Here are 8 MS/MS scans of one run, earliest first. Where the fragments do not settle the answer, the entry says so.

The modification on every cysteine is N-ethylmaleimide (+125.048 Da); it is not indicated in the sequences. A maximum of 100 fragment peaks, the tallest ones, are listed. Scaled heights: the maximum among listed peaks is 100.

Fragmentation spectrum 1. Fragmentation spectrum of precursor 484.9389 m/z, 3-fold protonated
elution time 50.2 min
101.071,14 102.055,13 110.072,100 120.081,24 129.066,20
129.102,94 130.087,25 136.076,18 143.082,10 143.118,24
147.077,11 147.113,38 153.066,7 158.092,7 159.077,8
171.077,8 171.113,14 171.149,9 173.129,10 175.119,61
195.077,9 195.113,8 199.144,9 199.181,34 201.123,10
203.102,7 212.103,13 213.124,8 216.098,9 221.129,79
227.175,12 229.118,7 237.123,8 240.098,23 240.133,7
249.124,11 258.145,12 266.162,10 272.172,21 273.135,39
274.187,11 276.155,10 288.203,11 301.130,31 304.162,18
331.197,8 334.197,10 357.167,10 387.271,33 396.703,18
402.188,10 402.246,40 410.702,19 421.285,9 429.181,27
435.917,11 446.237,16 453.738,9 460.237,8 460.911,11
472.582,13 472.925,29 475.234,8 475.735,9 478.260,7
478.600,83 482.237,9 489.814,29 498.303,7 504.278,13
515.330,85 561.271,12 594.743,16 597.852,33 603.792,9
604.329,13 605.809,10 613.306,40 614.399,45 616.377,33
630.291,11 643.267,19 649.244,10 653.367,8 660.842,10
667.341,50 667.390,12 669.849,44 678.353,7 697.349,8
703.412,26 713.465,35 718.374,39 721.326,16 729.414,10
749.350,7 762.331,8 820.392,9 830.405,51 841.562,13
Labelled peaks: 110.072 is imm. H; 515.330 is y4; 478.600 is precursor-18(3+); 175.119 is y1; 614.399 is y5; 402.246 is y3; 713.465 is y6; 597.852 is y10(2+); 489.814 is y8(2+); 240.098 is b2-18; 410.702 is b7-18(2+); 721.326 is b6-18; 101.071 is imm. Q; 102.055 is a1; 841.562 is y7; 274.187 is y2; 820.392 is b7-18; 421.285 is y7(2+); 482.237 is int SEHK; 653.367 is y11-17(2+); 460.237 is b8-18(2+); 158.092 is y1-17; 498.303 is y4-17
Peptide: EQSEHKVVIQVR isolated at M+1
How sure: 99%
Could also be: none found

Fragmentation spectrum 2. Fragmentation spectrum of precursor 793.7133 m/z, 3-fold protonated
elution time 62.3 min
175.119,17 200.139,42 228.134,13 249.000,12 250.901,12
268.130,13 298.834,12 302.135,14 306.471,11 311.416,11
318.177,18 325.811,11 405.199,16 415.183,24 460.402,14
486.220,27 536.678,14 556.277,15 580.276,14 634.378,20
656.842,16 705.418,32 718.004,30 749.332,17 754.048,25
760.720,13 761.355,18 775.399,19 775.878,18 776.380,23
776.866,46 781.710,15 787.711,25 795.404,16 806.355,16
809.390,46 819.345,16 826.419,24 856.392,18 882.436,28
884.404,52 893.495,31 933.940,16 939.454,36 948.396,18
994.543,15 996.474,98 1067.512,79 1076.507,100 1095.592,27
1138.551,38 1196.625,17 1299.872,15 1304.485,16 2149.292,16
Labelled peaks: 996.474 is y11; 1067.512 is y12; 809.390 is b7-17; 776.866 is y17(2+); 1138.551 is y13; 939.454 is y10; 882.436 is y9; 486.220 is int PSTEA; 787.711 is precursor-17(3+); 415.183 is int PSTE; 826.419 is b7; 318.177 is y3; 795.404 is y8; 405.199 is b7-17(2+); 556.277 is b10(2+); 302.135 is int TEA
Peptide: QNKQQAQPSTEAAGGSFSGSVGNK isolated at M+1
How sure: 85%
Could also be: none found

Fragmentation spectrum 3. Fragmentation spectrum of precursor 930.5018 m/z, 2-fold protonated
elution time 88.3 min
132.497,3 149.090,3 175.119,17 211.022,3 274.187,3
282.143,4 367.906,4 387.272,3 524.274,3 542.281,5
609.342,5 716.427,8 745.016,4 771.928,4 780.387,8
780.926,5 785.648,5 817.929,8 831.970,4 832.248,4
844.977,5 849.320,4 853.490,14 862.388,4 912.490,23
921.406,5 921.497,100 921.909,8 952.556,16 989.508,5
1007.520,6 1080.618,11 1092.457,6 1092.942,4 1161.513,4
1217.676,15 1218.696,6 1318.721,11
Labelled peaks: 921.497 is precursor-18(2+); 175.119 is y1; 952.556 is y8; 1217.676 is y10; 853.490 is y7; 1318.721 is y11; 1080.618 is y9; 716.427 is y6; 780.387 is b6; 1007.520 is b8; 844.977 is y14(2+); 609.342 is y10(2+); 542.281 is b4; 780.926 is y13(2+); 989.508 is b8-18; 771.928 is y13-18(2+); 282.143 is b2-18; 387.272 is y3; 274.187 is y2; 524.274 is b4-18
Peptide: (+42.01)-EKELTHQVHSEILVR
How sure: 90%
Could also be: none found

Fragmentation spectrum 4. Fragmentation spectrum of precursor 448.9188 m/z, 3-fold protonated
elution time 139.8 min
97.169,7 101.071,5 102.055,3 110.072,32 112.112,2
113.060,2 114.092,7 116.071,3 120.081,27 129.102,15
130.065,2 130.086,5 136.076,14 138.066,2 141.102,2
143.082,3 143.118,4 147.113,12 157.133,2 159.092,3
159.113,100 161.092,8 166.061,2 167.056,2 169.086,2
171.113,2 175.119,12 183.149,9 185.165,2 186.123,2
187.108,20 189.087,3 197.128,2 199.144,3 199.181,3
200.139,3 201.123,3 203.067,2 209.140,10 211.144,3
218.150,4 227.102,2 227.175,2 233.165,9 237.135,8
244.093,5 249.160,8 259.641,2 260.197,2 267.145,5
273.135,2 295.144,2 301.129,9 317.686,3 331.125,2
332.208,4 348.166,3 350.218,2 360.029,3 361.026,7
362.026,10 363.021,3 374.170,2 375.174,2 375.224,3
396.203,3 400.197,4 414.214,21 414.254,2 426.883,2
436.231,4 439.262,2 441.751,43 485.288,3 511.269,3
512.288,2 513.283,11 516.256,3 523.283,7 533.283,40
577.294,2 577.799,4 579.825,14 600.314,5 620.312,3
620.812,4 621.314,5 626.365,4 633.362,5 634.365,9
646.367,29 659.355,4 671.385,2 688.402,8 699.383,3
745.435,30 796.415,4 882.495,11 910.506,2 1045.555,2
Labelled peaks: 159.113 is a2; 441.751 is y7(2+); 533.283 is y4; 110.072 is imm. H; 745.435 is y6; 646.367 is y5; 414.214 is int LYH; 187.108 is b2; 579.825 is y9(2+); 136.076 is imm. Y; 175.119 is y1; 882.495 is y7; 513.283 is int VLYH; 209.140 is int HV-28; 183.149 is int LP-28; 301.129 is int YH; 237.135 is int HV; 523.283 is y8(2+); 267.145 is y4(2+); 600.314 is b5; 436.231 is y3; 400.197 is int YHV; 211.144 is int LP; 699.383 is b6; 516.256 is y4-17; 159.092 is imm. W; 348.166 is y2-17; 671.385 is a6; 1045.555 is y8; 273.135 is int YH-28; 350.218 is int HVL
Peptide: SVLYHVLPAW(+3.99)R
How sure: 90%
Could also be: none found

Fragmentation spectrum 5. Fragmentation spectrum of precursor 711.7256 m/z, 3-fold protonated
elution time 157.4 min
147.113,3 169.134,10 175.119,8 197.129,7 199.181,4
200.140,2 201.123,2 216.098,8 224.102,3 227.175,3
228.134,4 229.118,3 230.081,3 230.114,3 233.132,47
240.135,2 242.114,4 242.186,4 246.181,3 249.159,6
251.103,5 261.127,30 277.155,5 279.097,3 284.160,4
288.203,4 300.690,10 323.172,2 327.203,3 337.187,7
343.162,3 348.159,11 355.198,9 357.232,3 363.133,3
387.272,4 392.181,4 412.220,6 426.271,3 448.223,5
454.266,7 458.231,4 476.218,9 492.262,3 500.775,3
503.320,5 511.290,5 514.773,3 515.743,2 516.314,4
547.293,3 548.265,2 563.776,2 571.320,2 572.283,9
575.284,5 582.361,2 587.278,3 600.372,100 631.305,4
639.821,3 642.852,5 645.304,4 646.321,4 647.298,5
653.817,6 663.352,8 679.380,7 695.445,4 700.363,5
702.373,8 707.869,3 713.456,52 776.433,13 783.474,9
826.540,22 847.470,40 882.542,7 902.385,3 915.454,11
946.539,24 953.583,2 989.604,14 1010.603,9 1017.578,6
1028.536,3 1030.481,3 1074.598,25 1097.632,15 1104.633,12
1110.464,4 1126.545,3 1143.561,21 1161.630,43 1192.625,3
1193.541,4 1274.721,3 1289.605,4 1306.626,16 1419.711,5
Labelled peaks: 600.372 is y6; 713.456 is y7; 826.540 is y8; 1143.561 is b10; 1306.626 is b11; 989.604 is y9; 1104.633 is y10; 915.454 is b8; 300.690 is y6(2+); 355.198 is int LPGS; 572.283 is b10(2+); 454.266 is int PGSIV; 653.817 is b11(2+); 503.320 is y5; 1419.711 is b12; 700.363 is b6; 277.155 is b5-18(2+); 242.186 is b2; 392.181 is int LDY; 695.445 is y7-18; 242.114 is int PGS; 645.304 is b11-17(2+); 1289.605 is b11-17; 458.231 is b8(2+); 514.773 is b9(2+); 147.113 is y1; 357.232 is y7(2+); 343.162 is int NLD; 1028.536 is b9; 224.102 is int PGS-18; 246.181 is y2; 1126.545 is b10-17; 571.320 is b5; 582.361 is y6-18; 563.776 is b10-17(2+)
Peptide: IKSQNETNLDYILPGSIVK isolated at M+1
How sure: 99%
Could also be: none found

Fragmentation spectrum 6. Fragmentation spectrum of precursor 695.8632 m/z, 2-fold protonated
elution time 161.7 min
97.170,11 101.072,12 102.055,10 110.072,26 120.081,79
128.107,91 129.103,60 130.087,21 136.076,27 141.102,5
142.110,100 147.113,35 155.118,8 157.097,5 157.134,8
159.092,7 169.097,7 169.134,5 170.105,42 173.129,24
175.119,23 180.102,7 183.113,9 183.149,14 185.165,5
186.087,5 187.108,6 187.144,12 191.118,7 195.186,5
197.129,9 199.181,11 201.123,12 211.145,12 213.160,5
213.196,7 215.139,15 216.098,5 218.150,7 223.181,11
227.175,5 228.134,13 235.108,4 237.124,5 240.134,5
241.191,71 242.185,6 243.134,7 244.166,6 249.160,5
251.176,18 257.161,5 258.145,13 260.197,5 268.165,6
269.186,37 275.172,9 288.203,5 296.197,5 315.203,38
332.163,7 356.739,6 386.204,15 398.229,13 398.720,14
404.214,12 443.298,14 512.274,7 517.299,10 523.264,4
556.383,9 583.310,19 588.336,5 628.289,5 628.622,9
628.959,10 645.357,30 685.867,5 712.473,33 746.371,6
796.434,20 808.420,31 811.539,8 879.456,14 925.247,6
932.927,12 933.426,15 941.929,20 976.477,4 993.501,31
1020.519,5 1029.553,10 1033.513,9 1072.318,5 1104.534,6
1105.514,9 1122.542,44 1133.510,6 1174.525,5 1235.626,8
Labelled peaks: 128.107 is a1; 241.191 is a2; 129.103 is y1-18; 1122.542 is y10; 269.186 is b2; 147.113 is y1; 993.501 is y9; 808.420 is y7; 645.357 is y6; 136.076 is imm. Y; 130.087 is y1-17; 583.310 is b5; 251.176 is b2-18; 386.204 is y3-18; 879.456 is y8; 398.229 is b3; 258.145 is y2-17; 101.072 is imm. Q; 404.214 is y3; 517.299 is y4; 102.055 is imm. E; 1105.514 is y10-17; 275.172 is y2; 1235.626 is y11; 512.274 is b4; 1104.534 is y10-18; 746.371 is b6; 588.336 is y5; 257.161 is y2-18; 976.477 is y9-17
Peptide: (+42.01)-ILENAYGAIEQK
How sure: 80%
Could also be: none found

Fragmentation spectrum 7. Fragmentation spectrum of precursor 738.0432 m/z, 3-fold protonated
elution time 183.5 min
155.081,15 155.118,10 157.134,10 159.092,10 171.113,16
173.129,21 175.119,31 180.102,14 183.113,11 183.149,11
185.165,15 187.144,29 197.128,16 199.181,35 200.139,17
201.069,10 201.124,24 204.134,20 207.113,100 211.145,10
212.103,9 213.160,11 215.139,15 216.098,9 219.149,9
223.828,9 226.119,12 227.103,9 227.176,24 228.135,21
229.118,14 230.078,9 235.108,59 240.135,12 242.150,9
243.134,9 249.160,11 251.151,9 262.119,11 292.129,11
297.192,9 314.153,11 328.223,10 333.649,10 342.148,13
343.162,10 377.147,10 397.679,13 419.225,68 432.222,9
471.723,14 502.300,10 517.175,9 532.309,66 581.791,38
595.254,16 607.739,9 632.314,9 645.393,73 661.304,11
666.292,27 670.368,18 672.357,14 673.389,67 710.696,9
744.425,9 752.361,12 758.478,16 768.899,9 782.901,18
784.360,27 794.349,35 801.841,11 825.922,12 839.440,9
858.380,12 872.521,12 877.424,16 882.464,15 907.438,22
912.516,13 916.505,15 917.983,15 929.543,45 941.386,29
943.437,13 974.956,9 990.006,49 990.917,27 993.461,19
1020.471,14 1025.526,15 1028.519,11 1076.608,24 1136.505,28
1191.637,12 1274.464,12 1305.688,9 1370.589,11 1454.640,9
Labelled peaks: 645.393 is y6; 419.225 is y4; 532.309 is y5; 929.543 is y9; 794.349 is b6; 1136.505 is b9; 666.292 is b5; 784.360 is b13(2+); 1076.608 is y10; 907.438 is b7; 204.134 is y2; 758.478 is y7; 171.113 is b1; 595.254 is b4; 912.516 is y9-17; 397.679 is b6(2+); 1191.637 is y11; 872.521 is y8; 343.162 is int LND; 333.649 is b5(2+); 377.147 is int NDF; 1305.688 is y12; 1454.640 is b12; 432.222 is int FGNL
Peptide: (+42.01)-KM(+15.99)NYAQLNDFGNLIISQGK
How sure: 90%
Could also be: none found

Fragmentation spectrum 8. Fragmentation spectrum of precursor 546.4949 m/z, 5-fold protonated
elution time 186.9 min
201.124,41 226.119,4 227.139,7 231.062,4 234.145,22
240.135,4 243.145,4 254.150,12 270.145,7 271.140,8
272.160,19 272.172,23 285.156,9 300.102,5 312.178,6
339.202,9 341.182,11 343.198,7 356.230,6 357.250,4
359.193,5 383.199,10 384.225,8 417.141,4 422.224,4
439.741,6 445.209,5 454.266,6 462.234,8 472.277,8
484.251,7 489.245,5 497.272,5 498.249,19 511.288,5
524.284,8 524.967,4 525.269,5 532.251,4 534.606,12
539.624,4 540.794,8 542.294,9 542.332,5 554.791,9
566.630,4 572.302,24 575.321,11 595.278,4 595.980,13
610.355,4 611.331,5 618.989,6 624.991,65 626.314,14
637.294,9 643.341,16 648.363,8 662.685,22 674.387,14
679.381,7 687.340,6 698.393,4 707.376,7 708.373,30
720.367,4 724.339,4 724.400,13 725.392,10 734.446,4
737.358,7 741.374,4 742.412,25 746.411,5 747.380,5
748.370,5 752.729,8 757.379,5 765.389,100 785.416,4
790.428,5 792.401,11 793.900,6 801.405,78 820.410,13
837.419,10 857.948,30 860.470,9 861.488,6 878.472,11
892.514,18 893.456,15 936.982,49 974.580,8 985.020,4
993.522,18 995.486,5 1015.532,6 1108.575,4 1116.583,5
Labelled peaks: 765.389 is y6; 801.405 is y14(2+); 624.991 is y17(3+); 936.982 is y17(2+); 201.124 is b2; 708.373 is y12(2+); 857.948 is y15(2+); 742.412 is b8; 572.302 is y15(3+); 662.685 is y18(3+); 234.145 is y2; 272.160 is int LSA; 993.522 is y18(2+); 643.341 is b7; 626.314 is b7-17; 724.400 is b8-18; 595.980 is y16(3+); 254.150 is int LSA-18; 534.606 is y14(3+); 792.401 is y14-18(2+); 878.472 is y7; 341.182 is b4-18; 383.199 is y6(2+); 285.156 is int LGN; 860.470 is y7-18; 271.140 is int GNV; 752.729 is y21(3+); 384.225 is int LGNV; 472.277 is b5; 270.145 is b3-18; 343.198 is int SALA; 439.741 is y7(2+); 454.266 is b5-18; 1015.532 is y8; 790.428 is y22(3+); 359.193 is b4; 757.379 is y13-17(2+); 747.380 is y6-18; 511.288 is b6-18; 1116.583 is y9; 748.370 is y6-17; 985.020 is y18-17(2+); 243.145 is int NK; 532.251 is int PYRD
Peptide: SLSALGNVISALADGNKTHIPYRDSK isolated at M+1
How sure: 99%
Could also be: none found

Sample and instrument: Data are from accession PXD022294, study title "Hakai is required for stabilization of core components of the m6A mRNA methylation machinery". The analysed material came from Drosophila melanogaster. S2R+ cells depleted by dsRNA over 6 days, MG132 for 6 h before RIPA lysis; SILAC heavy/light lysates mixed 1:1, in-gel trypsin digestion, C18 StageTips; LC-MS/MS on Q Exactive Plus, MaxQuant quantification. Sample conditions: strain: S2R+; material: cells; genotype: control knockdown (lacZ dsRNA). The digesting enzyme was trypsin. How were the spectra acquired? On Q Exactive Plus, using HCD.